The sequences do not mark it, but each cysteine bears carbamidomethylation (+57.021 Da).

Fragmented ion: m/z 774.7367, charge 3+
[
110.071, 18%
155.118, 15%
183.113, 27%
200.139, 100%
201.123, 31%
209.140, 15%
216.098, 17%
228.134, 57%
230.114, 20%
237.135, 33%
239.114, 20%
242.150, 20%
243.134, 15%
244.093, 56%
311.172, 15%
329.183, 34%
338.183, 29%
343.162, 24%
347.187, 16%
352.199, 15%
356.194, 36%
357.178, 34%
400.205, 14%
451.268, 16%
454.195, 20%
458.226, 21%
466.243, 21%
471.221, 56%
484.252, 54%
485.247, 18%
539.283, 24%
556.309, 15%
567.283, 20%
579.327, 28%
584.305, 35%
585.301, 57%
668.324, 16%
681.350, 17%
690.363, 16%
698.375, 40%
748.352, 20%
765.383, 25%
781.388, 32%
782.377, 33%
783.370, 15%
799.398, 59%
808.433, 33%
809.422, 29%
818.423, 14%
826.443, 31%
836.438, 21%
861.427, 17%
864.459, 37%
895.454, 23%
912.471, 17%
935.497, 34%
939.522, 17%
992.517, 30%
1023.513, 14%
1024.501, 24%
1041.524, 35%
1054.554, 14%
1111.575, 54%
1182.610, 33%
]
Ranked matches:
#1 NLQDINTLEVAGDIQLTHVQT [99%]
Mods: none
Monoisotopic mass: 2321.1863 Da
Share of listed intensity explained: 74%
Cleavages seen: 14 of 20
From protein: Galectin-9 (Lgals9, O08573)
Species: Mus musculus
Observed mass: 2321.188 Da
Explained peaks: 484.252 = y4; 585.301 = y5 +T; 826.443 = y7 +QL; 939.522 = y8 +I; 1054.554 = y9 +D; 1111.575 = y10 +G; 1182.610 = y11 +A; 228.134 = b2 +NL; 356.194 = b3 +Q; 471.221 = b4 +D; 584.305 = b5 +I; 799.398 = b7 +NT; 912.471 = b8 +L; 1041.524 = b9 +E; 230.114 = y2-H2O; 329.183 = y3-H2O; 466.243 = y4-H2O; 681.350 = y6-NH3; 808.433 = y7-H2O; 809.422 = y7-NH3; 338.183 = b3-H2O; 454.195 = b4-NH3; 567.283 = b5-NH3; 781.388 = b7-H2O; 782.377 = b7-NH3; 895.454 = b8-NH3; 1023.513 = b9-H2O; 1024.501 = b9-NH3; 200.139 = a2; 556.309 = a5; 209.140 = int. HV-CO; 216.098 = int. NT; 237.135 = int. HV; 239.114 = int. TH; 242.150 = int. LQ; 243.134 = int. LE; 244.093 = int. QD; 343.162 = int. DIN; 352.199 = int. LTH; 357.178 = int. LQD; 451.268 = int. LTHV; 458.226 = int. NTLE; 110.071 = imm(H)

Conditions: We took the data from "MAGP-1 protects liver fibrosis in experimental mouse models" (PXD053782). Sample: Mus musculus. The proteins underwent trypsin digestion. Recorded with HCD fragmentation (instrument: LTQ Orbitrap Elite).